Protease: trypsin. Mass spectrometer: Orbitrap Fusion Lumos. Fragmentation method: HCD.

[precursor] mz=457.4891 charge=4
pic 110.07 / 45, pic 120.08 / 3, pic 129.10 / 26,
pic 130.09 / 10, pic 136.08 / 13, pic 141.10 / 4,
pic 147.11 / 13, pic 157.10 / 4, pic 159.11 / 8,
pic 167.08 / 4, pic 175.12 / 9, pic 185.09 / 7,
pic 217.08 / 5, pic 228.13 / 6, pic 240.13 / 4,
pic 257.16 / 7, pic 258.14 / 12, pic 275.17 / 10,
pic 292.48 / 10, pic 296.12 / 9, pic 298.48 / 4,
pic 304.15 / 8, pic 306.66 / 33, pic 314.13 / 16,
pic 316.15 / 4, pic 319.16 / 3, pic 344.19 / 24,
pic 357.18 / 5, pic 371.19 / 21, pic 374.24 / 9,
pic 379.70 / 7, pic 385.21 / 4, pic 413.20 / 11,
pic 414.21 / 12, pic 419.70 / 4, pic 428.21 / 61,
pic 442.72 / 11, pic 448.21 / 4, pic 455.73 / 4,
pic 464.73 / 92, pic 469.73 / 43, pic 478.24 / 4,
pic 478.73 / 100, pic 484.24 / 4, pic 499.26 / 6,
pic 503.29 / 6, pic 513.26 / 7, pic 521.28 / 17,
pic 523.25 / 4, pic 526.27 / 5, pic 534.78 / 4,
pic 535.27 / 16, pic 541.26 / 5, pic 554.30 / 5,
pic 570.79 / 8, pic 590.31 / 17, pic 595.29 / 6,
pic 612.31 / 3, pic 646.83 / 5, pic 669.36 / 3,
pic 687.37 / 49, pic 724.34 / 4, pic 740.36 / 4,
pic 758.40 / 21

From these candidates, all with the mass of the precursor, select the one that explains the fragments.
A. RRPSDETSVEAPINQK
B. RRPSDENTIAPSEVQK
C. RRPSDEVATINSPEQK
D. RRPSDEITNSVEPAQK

Choose B, RRPSDENTIAPSEVQK. Counting the matched b and y ions gives 4 for A, 15 for B, 4 for C and 8 for D.

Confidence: high
Explained peaks:
m/z 129.10: y1-H2O
m/z 130.09: y1-NH3
m/z 147.11: y1
m/z 157.10: internal PS-CO
m/z 167.08: internal PS-H2O
m/z 185.09: internal PS
m/z 217.08: internal SE
m/z 228.13: internal VQ
m/z 257.16: y2-H2O
m/z 258.14: y2-NH3
m/z 275.17: y2
m/z 296.12: internal PSE-H2O
m/z 306.66: b5++
m/z 314.13: internal PSE
m/z 316.15: internal SEV
m/z 344.19: y6++
m/z 357.18: b9+++
m/z 371.19: b6++
m/z 374.24: y3
m/z 413.20: internal PSEV
m/z 419.70: b7-NH3++
m/z 428.21: b7++
m/z 469.73: b8-H2O++
m/z 478.73: b8++
m/z 503.29: y4
m/z 526.27: b9-H2O++
m/z 534.78: y10-H2O++
m/z 535.27: b9++
m/z 570.79: b10++
m/z 590.31: y5
m/z 595.29: b5-NH3
m/z 669.36: y6-H2O
m/z 687.37: y6
m/z 724.34: b6-NH3
m/z 758.40: y7